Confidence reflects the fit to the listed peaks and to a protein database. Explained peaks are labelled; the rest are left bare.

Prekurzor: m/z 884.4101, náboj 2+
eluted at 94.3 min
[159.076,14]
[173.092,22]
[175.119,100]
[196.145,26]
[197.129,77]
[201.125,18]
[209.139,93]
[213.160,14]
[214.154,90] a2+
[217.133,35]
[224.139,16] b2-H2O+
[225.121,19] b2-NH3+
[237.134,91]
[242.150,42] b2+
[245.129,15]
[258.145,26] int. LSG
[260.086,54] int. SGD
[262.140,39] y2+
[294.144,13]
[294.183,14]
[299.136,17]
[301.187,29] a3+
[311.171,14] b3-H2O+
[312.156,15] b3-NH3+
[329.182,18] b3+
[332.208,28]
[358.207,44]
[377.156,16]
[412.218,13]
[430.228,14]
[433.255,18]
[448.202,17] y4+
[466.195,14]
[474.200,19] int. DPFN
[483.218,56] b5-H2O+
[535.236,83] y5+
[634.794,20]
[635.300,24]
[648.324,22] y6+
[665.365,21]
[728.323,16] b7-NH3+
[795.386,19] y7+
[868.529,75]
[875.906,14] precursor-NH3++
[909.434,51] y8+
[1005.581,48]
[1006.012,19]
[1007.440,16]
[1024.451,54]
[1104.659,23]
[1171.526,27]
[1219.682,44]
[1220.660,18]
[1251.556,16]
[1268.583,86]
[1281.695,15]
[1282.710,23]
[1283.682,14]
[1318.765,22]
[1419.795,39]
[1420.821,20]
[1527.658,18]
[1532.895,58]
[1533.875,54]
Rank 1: QLSGDPFNNFISAN[+0.9840]DK
Certainty: confident, 98%
Next best: -
PTMs: deamidation on N14; Error: -3.1 ppm; Share of listed intensity explained: 31%; Cleavages seen: 8 of 15; Organism: Cupriavidus metallidurans; Residues whose order the peaks leave open: Q1-L2, G4-N8, A13-N14, D15-K16

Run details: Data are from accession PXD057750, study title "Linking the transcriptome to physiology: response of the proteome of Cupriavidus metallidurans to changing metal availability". organism=Cupriavidus metallidurans CH34. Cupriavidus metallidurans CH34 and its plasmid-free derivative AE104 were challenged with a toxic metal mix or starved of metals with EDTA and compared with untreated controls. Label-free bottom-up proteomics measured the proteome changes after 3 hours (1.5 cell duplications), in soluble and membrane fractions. Recorded for this sample: medium: Tris-buffered mineral salt medium with sodium gluconate. Cleavage enzyme: trypsin. Fragmentation was carried out by HCD, with Orbitrap Exploris 480 as the instrument.